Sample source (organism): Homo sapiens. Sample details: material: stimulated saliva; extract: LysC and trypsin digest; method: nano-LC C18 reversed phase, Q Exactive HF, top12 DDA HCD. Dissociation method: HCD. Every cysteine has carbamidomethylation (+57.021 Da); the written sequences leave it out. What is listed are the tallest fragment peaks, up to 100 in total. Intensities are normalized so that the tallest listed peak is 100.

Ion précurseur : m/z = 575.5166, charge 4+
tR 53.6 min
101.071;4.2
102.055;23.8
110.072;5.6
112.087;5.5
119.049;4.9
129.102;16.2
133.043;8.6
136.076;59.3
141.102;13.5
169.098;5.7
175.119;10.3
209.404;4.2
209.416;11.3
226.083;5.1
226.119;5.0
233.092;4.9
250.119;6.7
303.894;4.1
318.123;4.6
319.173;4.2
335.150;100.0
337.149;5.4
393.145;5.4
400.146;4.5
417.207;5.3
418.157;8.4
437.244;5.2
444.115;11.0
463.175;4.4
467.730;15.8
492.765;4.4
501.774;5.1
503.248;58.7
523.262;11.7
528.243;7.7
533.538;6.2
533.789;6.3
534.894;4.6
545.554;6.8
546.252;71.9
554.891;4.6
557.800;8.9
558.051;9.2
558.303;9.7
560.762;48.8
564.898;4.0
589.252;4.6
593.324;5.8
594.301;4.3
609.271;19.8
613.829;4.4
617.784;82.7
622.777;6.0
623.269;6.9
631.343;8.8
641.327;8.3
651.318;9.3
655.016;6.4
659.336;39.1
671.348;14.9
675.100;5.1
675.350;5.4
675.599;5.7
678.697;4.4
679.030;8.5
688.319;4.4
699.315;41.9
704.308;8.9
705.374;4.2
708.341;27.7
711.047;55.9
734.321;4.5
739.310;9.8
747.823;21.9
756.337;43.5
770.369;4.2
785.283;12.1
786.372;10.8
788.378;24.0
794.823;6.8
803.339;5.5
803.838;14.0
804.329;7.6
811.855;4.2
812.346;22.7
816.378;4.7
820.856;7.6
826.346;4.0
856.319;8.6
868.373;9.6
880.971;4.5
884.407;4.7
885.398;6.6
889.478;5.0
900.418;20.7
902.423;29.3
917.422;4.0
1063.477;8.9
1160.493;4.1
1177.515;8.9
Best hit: KTGSGDIENYNDATQVRDCR - 99%
Modifications: only the fixed ones; Formula: C91H147N31O37S; Precursor mass error: +3.4 ppm; Order not fixed by the main ion series: K1-D6, Q15-D18
Assignments: 101.071 (immonium Q) | 102.055 (immonium E) | 112.087 (immonium R-NH3) | 133.043 (immonium C(cam)) | 136.076 (immonium Y) | 175.119 (y1) | 318.123 (y2-NH3) | 335.150 (y2) | 417.207 (y6 2+) | 467.730 (y7 2+) | 503.248 (y8 2+) | 528.243 (b6-H2O) | 546.252 (b6) | 560.762 (y9 2+) | 589.252 (y4-NH3) | 609.271 (y10-NH3 2+) | 617.784 (y10 2+) | 631.343 (a7) | 641.327 (b7-H2O) | 659.336 (b7) | 688.319 (y5-NH3) | 699.315 (y11 2+) | 747.823 (y12-NH3 2+) | 756.337 (y12 2+) | 770.369 (b8-H2O) | 788.378 (b8) | 811.855 (y13-H2O 2+) | 812.346 (y13-NH3 2+) | 816.378 (y6-NH3) | 820.856 (y13 2+) | 884.407 (b9-H2O) | 885.398 (b9-NH3) | 902.423 (b9) | 917.422 (y7-NH3)